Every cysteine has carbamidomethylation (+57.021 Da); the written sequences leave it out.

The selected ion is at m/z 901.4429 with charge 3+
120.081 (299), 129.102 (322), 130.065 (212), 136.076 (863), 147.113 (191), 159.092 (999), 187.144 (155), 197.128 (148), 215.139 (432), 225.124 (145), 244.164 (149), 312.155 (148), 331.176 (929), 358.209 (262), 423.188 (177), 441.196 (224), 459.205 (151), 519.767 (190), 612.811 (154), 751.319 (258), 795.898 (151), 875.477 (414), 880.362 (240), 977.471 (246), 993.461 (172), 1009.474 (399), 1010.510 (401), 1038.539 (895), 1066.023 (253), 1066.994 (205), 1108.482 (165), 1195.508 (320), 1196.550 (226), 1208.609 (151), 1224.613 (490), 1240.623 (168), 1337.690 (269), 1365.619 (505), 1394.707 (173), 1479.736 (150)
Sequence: ELDTLITDTM(ox)AELTTYRDDIQTK (0.90)
Monoisotopic mass: 2701.3004 Da | Mass error: +2.4 ppm | Matched intensity: 40% | Protein match: Apolipoprotein Eb (A0A8C4DAF8) | Species: Dicentrarchus labrax
Assignments: y8 (1038.539); imm. Y (136.076); a2 (215.139); y7 (875.477); y17++ (1009.474); y1-H2O (129.102); y3-H2O (358.209); y18++ (1066.023); b4-H2O (441.196); y1 (147.113); y8++ (519.767); y10 (1240.623); b4 (459.205); b2-H2O (225.124)

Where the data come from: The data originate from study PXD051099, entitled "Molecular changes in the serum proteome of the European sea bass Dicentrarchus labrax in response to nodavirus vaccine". Source organism: Dicentrarchus labrax. Sample conditions: material: blood serum. The peptides come from proteins digested with trypsin. Which instrument? Orbitrap Exploris 480.